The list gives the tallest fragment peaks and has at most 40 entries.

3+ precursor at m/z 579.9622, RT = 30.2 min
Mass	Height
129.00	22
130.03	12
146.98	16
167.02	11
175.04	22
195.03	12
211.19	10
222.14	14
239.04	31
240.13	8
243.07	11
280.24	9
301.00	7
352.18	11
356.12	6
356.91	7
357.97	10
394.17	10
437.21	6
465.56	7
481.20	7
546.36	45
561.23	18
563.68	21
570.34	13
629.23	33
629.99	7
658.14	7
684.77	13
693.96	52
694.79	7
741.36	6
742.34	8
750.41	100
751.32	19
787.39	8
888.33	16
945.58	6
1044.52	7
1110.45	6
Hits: {"THLEMPLEENVNRR": "99%"}
Precursor mass error: +1.1 ppm
Cleavages seen: 8 of 13
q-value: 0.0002
Protein: Coiled-coil domain-containing protein 124-A (ccdc124-a, Q68EY7)
Residues: 118-131
Taxon: Xenopus laevis
Precursor neutral mass: 1736.865 Da
Peak assignments: 175.04 y1, 211.19 a2, 239.04 b2, 352.18 b3, 394.17 y6^2+, 481.20 b4, 546.36 y13^3+, 563.68 y9^2+, 629.23 y10^2+, 658.14 y5, 684.77 y11-18^2+, 693.96 y11^2+, 741.36 y12-18^2+, 750.41 y12^2+, 787.39 y6

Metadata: The specimen is from Xenopus laevis. The study asks why the histone variant H3.3, and in particular its serine 31, is required for Xenopus gastrulation. Biotinylated H3.3 N-terminal tail peptides (wild type, S31A, phospho-mimic S31D) were used as baits in pull-downs from interphase or mitotic Xenopus egg extracts to identify proteins attracted or repelled by the S31 change. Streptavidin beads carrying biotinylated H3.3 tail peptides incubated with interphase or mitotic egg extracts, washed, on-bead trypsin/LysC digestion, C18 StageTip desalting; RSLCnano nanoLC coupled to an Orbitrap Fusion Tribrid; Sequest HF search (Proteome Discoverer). Experimental condition: material: egg extract; extract: biotinylated H3.3 N-terminal tail peptide pull-down, streptavidin beads. The protein sample was treated with trypsin for digestion. Which fragmentation method? HCD. MS2 resolution: low (0.5 m/z tolerance).